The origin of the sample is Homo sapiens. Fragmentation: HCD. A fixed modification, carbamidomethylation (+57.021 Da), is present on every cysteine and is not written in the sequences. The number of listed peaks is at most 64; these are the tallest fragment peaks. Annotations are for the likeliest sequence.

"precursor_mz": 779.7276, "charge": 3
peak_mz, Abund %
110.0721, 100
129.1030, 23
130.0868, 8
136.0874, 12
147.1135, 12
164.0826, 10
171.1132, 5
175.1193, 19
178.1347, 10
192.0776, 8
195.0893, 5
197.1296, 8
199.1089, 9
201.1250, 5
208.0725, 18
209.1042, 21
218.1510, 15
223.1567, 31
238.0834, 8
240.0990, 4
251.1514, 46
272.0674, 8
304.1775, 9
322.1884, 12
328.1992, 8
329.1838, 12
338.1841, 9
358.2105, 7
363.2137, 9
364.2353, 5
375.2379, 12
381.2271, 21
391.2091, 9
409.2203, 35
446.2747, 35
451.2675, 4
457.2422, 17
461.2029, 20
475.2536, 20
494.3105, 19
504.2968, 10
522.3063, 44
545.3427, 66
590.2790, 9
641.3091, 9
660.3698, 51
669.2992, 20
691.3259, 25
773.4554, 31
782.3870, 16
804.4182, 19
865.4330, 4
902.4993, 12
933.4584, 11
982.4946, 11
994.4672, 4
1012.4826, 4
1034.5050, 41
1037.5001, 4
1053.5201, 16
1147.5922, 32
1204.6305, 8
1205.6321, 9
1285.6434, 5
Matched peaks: {"imm H": 110.0721, "y1-H2O": 129.1030, "y1-NH3": 130.0868, "y1": 147.1135, "int(PT-CO)": 171.1132, "int(PT)": 199.1089, "y2-NH3": 201.1250, "int(AH)": 209.1042, "y2": 218.1510, "int(LH-CO)": 223.1567, "int(LH)": 251.1514, "int(AHL)": 322.1884, "y3-H2O": 328.1992, "y3-NH3": 329.1838, "int(SLH)": 338.1841, "int(LHL)": 364.2353, "a4": 381.2271, "b4-H2O": 391.2091, "b4": 409.2203, "int(SLHL)": 451.2675, "y4-H2O": 457.2422, "int(PTFD)": 461.2029, "y4": 475.2536, "a5": 494.3105, "b5-H2O": 504.2968, "b5": 522.3063, "y5": 590.2790, "int(PTFDAH)": 669.2992, "y6": 691.3259, "y7": 804.4182, "y8": 933.4584, "b9": 982.4946, "y9": 1034.5050, "y10": 1147.5922}
Peptide matches:
1) ASLHLPTFDAHLTELTDEQAK (90%)
Elemental formula: C103H161N27O35
Monoisotopic mass: 2336.1648 Da
Matched intensity: 62%
Bonds covered: 12 of 20
Protein match: Adenosylhomocysteinase 3 (AHCYL2, Q96HN2)